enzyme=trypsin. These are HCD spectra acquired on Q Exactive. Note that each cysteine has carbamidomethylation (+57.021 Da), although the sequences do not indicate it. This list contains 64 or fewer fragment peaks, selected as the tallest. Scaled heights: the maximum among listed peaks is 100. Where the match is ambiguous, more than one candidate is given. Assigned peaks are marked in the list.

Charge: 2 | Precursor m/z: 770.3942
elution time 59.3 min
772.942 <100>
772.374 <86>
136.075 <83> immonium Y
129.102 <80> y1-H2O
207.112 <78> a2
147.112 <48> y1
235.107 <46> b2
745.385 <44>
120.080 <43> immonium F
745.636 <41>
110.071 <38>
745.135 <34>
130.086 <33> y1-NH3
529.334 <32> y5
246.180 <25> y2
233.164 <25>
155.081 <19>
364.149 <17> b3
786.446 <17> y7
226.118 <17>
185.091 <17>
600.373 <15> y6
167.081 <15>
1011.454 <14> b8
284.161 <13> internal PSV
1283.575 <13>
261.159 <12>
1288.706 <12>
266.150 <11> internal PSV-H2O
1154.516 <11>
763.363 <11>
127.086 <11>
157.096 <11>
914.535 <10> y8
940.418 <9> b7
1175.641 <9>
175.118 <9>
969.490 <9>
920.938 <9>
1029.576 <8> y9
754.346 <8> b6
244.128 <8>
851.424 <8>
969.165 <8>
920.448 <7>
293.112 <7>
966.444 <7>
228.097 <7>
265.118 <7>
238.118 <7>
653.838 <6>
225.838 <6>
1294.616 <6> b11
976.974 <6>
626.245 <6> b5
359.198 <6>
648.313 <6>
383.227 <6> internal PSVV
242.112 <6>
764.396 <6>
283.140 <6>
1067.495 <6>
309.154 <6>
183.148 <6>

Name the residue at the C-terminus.
Lysine (K).

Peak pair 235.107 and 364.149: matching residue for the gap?
The gap is 129.042, which matches glutamate (E), residue mass 129.043.

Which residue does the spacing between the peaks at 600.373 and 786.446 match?
Here the gap is 186.073, a match for tryptophan (W) with its residue mass of 186.079.

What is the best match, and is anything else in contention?
* AYEFDKWAPSVVK 0.99

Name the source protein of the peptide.
SWI/SNF-related matrix-associated actin-dependent regulator of chromatin subfamily A member 4 (SMARCA4, P51532), residues 819 to 831.

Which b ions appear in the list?
b2, b3, b5, b6, b7, b8 and b11.

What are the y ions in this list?
y1, y2, y5, y6, y7, y8 and y9.